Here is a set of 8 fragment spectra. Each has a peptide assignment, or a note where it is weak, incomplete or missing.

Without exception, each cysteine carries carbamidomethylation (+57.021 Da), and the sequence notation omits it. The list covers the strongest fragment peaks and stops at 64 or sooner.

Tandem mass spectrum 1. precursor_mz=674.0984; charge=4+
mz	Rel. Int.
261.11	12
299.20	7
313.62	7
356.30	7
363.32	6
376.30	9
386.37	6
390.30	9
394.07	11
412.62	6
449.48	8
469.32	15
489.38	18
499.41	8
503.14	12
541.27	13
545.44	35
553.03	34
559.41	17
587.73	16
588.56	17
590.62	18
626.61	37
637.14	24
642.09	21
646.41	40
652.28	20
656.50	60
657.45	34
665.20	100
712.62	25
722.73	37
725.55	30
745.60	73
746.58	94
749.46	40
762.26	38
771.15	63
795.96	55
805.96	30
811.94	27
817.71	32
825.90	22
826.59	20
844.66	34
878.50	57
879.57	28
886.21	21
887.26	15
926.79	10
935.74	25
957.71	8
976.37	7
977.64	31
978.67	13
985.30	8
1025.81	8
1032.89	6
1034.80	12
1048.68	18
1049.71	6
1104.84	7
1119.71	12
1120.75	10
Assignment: EGDKVTGEVQQVEDKQVVVHIN(deam)GGK
How sure: probable
Calculated mass: 2692.3668 Da; Precursor error: -0.9 ppm; Protein: Small ribosomal subunit protein bS1 (rpsA, Q99U14); Organism: Staphylococcus aureus
What each peak is:
261.11 y3
313.62 y6^2
363.32 y7^2
376.30 y4
412.62 y8^2
489.38 y5
590.62 y11^2
712.62 y13^2
722.73 y20^3
725.55 y7
762.26 y14^2
811.94 b22^3
825.90 y15^2
886.21 b16^2
935.74 b17^2
985.30 b18^2
1032.89 y19^2
1034.80 b19^2

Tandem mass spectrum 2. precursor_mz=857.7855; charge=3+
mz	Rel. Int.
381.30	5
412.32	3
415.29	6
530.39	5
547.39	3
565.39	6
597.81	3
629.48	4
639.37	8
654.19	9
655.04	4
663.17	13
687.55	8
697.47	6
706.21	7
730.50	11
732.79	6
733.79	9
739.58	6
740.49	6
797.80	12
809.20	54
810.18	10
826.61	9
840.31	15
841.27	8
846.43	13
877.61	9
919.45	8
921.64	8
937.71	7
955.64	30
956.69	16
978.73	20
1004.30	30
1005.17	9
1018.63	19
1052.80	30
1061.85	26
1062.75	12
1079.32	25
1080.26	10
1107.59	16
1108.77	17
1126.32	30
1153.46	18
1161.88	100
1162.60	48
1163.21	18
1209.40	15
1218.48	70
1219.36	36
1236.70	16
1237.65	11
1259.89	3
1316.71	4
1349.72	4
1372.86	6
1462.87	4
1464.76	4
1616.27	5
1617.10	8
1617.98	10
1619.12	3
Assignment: K(+8)IAEDYNIPFK(+8)EETFTVDFLK(+8)
How sure: secure
Calculated mass: 2570.3371 Da; Precursor error: -0.9 ppm; Protein: D-alanine aminotransferase (dat, P63511); Organism: Staphylococcus aureus
What each peak is:
415.29 y3
530.39 y4
547.39 b5-18
565.39 b5
629.48 y5
730.50 y6
797.80 b13^2
809.20 y13^2
877.61 y7
921.64 b15^2
937.71 b8-18
955.64 b8
956.69 b8+i
978.73 y8
1004.30 y16^2
1052.80 b9 or y17-18^2
1061.85 y17^2
1079.32 b18^2
1107.59 y9
1126.32 y18^2
1161.88 y19^2
1209.40 b20^2 or y20-18^2
1218.48 y20^2
1236.70 y10
1237.65 y10+i
1372.86 y11
1464.76 b12
1617.10 y13
1617.98 y13+i

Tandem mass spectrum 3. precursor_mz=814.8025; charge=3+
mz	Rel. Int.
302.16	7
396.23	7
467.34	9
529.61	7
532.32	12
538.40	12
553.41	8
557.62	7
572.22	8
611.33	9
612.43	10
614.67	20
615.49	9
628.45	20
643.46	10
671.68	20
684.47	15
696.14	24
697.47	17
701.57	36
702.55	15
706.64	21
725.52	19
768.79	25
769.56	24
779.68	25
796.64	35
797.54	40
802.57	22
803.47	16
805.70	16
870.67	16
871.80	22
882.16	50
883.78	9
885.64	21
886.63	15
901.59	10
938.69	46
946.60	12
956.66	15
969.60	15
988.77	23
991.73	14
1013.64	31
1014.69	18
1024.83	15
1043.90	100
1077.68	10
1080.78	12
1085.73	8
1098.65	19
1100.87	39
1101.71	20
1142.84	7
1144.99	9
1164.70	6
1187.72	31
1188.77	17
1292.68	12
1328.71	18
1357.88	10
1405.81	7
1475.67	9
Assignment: R(+10)VAK(+8)EEGILAGISSGAAIYAAIQK(+8)
How sure: secure
Calculated mass: 2441.3852 Da; Precursor error: +0.2 ppm; Protein: Cysteine synthase (cysK, P63870); Organism: Staphylococcus aureus
What each peak is:
302.16 b5^2
396.23 y3
467.34 y4
538.40 y5
572.22 b11^2
628.45 b12^2
684.47 y6-17
701.57 y6
702.55 y6+i
779.68 b16^2
796.64 y7-18
797.54 y7-17
871.80 b18^2
885.64 y8
886.63 y8+i
901.59 b8
938.69 y9-18
956.66 y9
988.77 b20^2
1013.64 y10
1085.73 b10
1100.87 y11
1101.71 y11+i
1142.84 b11
1144.99 b23^2
1187.72 y12
1188.77 y12+i
1357.88 y14

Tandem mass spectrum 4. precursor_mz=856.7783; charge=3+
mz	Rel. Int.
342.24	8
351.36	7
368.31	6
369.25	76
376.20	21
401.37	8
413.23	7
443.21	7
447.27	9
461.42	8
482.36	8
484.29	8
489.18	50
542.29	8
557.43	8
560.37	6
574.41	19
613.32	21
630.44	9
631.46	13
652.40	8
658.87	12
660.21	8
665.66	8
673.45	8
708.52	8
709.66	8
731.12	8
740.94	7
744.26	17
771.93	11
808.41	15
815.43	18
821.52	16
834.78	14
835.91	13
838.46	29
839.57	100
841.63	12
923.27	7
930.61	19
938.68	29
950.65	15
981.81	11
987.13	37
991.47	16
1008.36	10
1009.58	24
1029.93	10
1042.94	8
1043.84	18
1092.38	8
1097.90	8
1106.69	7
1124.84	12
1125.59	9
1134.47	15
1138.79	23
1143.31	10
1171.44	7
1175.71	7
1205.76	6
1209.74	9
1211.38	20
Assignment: unidentified

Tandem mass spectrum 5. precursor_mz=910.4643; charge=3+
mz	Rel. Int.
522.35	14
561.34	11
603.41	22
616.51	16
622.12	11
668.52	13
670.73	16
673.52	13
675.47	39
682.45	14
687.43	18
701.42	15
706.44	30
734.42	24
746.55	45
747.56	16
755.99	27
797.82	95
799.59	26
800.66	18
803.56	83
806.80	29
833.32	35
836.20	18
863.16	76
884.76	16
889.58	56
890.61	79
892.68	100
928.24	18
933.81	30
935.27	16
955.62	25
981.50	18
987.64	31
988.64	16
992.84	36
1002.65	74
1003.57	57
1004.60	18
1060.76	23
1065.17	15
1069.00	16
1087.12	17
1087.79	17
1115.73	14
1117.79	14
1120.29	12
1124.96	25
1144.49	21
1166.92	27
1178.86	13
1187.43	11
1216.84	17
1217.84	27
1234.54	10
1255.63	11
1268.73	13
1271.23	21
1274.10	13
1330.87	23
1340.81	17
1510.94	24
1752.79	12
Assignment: VNGAVIQTEDEIAAVTMAIGANYGGVR(+10)
How sure: probable
Calculated mass: 2728.3729 Da; Precursor error: -0.7 ppm; Protein: Pyruvate flavodoxin ferredoxin oxidoreductase, alpha subunit (porA, A0A0H3K8F3); Organism: Staphylococcus aureus
What each peak is:
561.34 y5
675.47 y6
682.45 b7
706.44 b14^2
746.55 y7
747.56 y7+i
755.99 b15^2
797.82 b16-18^2
803.56 y8
806.80 b16^2
863.16 b17-18^2
987.64 y10
988.64 y10+i
992.84 b20^2
1166.92 b23^2
1340.81 b13
1510.94 b15

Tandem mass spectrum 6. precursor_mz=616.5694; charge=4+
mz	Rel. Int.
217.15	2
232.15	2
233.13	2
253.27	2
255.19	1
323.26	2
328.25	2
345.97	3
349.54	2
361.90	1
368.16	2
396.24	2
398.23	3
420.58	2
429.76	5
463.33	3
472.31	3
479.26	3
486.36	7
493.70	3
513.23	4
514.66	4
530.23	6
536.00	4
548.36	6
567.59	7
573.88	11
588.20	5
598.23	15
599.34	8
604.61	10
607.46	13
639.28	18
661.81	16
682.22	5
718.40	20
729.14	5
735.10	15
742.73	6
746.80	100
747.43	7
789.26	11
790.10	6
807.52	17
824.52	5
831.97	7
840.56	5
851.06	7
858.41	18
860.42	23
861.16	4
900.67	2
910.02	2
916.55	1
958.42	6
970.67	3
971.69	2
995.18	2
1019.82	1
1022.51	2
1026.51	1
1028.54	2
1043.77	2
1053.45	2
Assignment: FLSSLPVGGIGLDFVHDN(deam)GYNLK
How sure: uncertain
Other candidates: FLSSLPVGGLGLDFVHDN(deam)GYNLK (uncertain); FLSSLPVGGIGLDFVHDNGYN(deam)LK (outside chance)
What each peak is under the best match:
233.13 a2
548.36 b5
604.61 y10^2
607.46 y17^3
661.81 y11^2
718.40 y12^2
735.10 y21^3
746.80 y13^2
807.52 y7-17
824.52 y7
831.97 y15^2
840.56 b9-18
858.41 b9
860.42 y16^2
910.02 y17^2
958.42 y18^2
1028.54 b11

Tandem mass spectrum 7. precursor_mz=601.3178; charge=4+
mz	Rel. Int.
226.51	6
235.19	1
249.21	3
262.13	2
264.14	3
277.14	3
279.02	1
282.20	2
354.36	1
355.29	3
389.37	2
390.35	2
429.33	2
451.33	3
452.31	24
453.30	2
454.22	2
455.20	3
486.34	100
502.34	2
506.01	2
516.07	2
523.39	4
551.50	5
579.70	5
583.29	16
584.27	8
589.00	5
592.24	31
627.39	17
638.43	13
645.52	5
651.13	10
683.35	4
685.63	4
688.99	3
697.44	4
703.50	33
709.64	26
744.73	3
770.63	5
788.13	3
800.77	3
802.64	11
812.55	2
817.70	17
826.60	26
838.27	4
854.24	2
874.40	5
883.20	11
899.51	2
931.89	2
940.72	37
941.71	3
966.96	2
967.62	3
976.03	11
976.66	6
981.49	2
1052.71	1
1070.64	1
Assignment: YIALVHGNIPHDYGTIDAPIGR(+10)
How sure: probable
Calculated mass: 2401.2418 Da; Precursor error: +0.1 ppm; Protein: Pseudouridine synthase (NWMN_1108, A0A0H3K874); Organism: Staphylococcus aureus
What each peak is:
249.21 a2
277.14 b2
355.29 y3
452.31 y4
453.30 y4+i
523.39 y5
627.39 b17^3
638.43 y6
651.13 b18^3
697.44 b6
709.64 y20^3
817.70 b15-18^2
826.60 b15^2
883.20 b16^2
940.72 b17^2
976.03 b18^2
981.49 b9

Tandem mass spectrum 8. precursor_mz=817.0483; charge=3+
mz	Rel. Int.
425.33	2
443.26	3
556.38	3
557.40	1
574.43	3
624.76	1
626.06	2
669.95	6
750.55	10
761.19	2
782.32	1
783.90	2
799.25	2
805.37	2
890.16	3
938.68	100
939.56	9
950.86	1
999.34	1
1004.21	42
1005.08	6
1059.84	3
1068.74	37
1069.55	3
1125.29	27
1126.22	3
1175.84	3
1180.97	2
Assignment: VTIEMPEEYMGDIMGDVTSR(+10)R(+10)
How sure: probable
Calculated mass: 2448.1238 Da; Precursor error: -0.3 ppm; Protein: Elongation factor G (fusA, A6QEJ9); Organism: Staphylococcus aureus
What each peak is:
443.26 b4
556.38 b5-18
557.40 b5-18+i
574.43 b5
669.95 y17^3
750.55 y19^3
761.19 y13^2
890.16 y15^2
938.68 y16^2
1004.21 y17^2
1068.74 y18^2
1125.29 y19^2
1175.84 y20^2

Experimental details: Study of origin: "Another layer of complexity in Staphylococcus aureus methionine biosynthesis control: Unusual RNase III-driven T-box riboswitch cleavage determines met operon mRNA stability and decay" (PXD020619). The material is from Staphylococcus aureus subsp. aureus str. Newman. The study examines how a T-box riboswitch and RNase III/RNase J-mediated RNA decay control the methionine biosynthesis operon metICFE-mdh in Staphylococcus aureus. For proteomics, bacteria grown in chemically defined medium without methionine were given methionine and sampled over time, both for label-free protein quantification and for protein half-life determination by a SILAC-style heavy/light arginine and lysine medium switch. The proteins underwent trypsin digestion. Fragment masses are of low resolution, good to about 0.5 m/z.